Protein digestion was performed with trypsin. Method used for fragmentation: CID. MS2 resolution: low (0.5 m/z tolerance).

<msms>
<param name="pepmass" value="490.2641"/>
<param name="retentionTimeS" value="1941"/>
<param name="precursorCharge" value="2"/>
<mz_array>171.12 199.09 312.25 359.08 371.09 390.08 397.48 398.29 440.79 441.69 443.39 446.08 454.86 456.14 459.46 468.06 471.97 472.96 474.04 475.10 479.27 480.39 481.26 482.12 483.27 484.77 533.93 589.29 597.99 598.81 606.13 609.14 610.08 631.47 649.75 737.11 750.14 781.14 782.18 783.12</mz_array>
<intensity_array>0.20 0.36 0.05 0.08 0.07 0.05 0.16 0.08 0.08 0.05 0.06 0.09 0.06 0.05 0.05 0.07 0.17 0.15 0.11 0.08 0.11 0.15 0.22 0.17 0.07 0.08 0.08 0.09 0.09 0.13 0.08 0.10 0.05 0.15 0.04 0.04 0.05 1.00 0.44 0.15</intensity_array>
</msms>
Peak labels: 359.08 y3, 446.08 y4, 609.14 y5, 781.14 y7, 440.79 y8 2+, 199.09 b2, 371.09 b4, 533.93 b5, 171.12 a2, 481.26 p-H2O 2+, 610.08 y5 isotope, 782.18 y7 isotope
Peptide call: VVGDYSLAR - 0.98
PTMs: none; Molecular formula: C43H70N12O14; Monoisotopic mass: 978.5134 Da; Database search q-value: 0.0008; Measured neutral mass: 978.514 Da